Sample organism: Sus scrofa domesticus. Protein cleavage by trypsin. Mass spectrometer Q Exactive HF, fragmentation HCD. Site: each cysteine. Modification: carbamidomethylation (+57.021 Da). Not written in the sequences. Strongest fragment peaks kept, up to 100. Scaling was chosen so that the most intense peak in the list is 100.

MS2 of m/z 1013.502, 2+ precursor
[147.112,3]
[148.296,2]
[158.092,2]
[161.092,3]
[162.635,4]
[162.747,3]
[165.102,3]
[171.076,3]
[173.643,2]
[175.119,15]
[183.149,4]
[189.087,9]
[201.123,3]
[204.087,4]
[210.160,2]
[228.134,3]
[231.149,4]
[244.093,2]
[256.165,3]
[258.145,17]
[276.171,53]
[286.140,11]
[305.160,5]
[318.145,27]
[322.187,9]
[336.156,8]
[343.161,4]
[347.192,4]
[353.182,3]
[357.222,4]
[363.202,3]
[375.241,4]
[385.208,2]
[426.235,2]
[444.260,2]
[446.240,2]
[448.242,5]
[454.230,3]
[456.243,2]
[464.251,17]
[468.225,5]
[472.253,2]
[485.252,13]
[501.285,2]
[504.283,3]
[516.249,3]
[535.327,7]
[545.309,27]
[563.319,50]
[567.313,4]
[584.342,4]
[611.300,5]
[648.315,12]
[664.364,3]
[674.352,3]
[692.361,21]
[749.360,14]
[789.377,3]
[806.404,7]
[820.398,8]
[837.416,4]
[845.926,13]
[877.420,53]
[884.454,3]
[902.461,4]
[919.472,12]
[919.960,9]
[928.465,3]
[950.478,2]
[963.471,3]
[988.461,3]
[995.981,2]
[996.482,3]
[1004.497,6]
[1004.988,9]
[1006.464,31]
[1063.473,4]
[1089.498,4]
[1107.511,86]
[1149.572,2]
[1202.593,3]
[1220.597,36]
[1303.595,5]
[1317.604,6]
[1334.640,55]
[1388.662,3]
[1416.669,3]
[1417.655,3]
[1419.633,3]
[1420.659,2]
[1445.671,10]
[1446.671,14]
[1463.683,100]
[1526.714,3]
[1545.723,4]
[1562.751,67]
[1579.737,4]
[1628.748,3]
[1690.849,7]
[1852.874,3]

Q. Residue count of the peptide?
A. Length: 17 residues.

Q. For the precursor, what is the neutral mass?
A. First m/z − 1.00728, then × 2: 2024.989 Da.

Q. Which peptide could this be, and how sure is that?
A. TSFKVENLTEGATYYFR
Probability correct: 0.99

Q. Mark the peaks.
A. y1 = 175.119; y2 = 322.187; y3 = 485.252; y4 = 648.315; y5 = 749.360; y6 = 820.398; y7 = 877.420; y8 = 1006.464; y9 = 1107.511; y10 = 1220.597; y11 = 1334.640; y12 = 1463.683; y13 = 1562.751; y14 = 1690.849; y14++ = 845.926; b2 = 189.087; b3 = 336.156; b4 = 464.251; b5 = 563.319; b6 = 692.361; b7 = 806.404; b10 = 1149.572; y1-NH3 = 158.092; y2-NH3 = 305.160; y3-NH3 = 468.225; y8-H2O = 988.461; y9-H2O = 1089.498; y10-H2O = 1202.593; y11-NH3 = 1317.604; y12-H2O = 1445.671; y13-NH3 = 1545.723; y14-NH3++ = 837.416; b2-H2O = 171.076; b3-H2O = 318.145; b4-H2O = 446.240; b5-H2O = 545.309; b6-H2O = 674.352; b7-NH3 = 789.377; b8-NH3 = 902.461; a2 = 161.092; a5 = 535.327; a6 = 664.364; parent-H2O++ = 1004.497; parent-NH3++ = 1004.988; NL internal = 228.134; EN internal = 244.093; FK internal = 276.171; VEN internal = 343.161; SFK internal = 363.202; FKV internal = 375.241; VENL internal = 456.243; FKVE internal = 504.283; y12-H2O iso1 = 1446.671

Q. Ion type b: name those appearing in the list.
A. b2, b3, b4, b5, b6, b7 and b10.

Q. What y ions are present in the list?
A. y1, y2, y3, y4, y5, y6, y7, y8, y9, y10, y11, y12, y13 and y14.

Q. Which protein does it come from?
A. Titin (A0A480SN35), residues 18947 to 18963 (other genes whose proteins hold it: 19).